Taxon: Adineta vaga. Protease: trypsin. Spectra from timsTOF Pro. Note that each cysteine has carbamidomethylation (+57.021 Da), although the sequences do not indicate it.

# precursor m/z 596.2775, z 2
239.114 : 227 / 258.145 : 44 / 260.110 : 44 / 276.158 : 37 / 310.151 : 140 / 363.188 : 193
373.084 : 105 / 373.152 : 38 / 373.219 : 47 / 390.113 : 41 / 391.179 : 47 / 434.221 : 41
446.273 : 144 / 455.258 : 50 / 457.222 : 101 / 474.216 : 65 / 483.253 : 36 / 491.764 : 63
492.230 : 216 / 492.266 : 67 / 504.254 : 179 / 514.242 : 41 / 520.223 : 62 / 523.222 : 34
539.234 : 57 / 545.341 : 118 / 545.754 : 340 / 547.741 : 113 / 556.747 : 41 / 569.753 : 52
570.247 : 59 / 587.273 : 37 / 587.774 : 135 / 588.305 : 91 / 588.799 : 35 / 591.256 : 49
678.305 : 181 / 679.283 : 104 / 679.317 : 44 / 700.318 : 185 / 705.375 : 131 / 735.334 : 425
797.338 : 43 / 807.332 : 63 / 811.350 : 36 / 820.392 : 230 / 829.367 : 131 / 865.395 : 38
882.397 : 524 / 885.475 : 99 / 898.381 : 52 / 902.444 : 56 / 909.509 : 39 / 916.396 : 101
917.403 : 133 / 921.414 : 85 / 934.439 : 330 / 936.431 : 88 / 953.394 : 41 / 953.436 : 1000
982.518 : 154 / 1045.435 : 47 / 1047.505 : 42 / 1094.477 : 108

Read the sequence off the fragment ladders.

The precursor, m/z 596.2775 with charge state 2+, has neutral mass 1190.540 Da.

y ladder, read from the C-terminal end, beginning with water plus a proton (19.018):
y2 276.158: +257.140 = perhaps E + K, or R + T (order unknown)
y3 363.188: +87.030 = S
y4 492.230: +129.042 = E
y5 678.305: +186.075 = W
y6 735.334: +57.029 = G
y7 882.397: +147.063 = F
y8 953.436: +71.039 = A
Difference between MH+ and the last y ion: 238.11 = perhaps H + T (order unknown)

b series, read from the N-terminus, starting from a proton (1.007):
b2 239.114: +238.107 = perhaps H + T (order unknown)
b3 310.151: +71.037 = A
b4 457.222: +147.071 = F
b5 514.242: +57.020 = G
b6 700.318: +186.076 = W
b7 829.367: +129.049 = E
b8 916.396: +87.029 = S
b9 1045.435: +129.039 = E
Going from the last b ion to the whole peptide (MH+ minus water): 128.10 = K

From these steps alone: [238.107]AFGWESEK.

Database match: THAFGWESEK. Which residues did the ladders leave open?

Gap 238.107 -> TH (238.107)
Whole peptide: calculated 1190.536 Da, measured 1190.540.

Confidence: 0.99
What each peak is: 239.114 [b(2)], 258.145 [y(2)-H2O], 276.158 [y(2)], 310.151 [b(3)], 363.188 [y(3)], 373.152 [int GWE], 391.179 [int FGW], 457.222 [b(4)], 474.216 [y(4)-H2O], 492.230 [y(4)], 514.242 [b(5)], 520.223 [int FGWE], 523.222 [b(9) 2+], 545.754 [y(9) 2+], 587.273 [precursor-H2O 2+], 587.774 [precursor-NH3 2+], 678.305 [y(5)], 700.318 [b(6)], 735.334 [y(6)], 811.350 [b(7)-H2O], 829.367 [b(7)], 882.397 [y(7)], 898.381 [b(8)-H2O], 916.396 [b(8)], 953.436 [y(8)], 1045.435 [b(9)]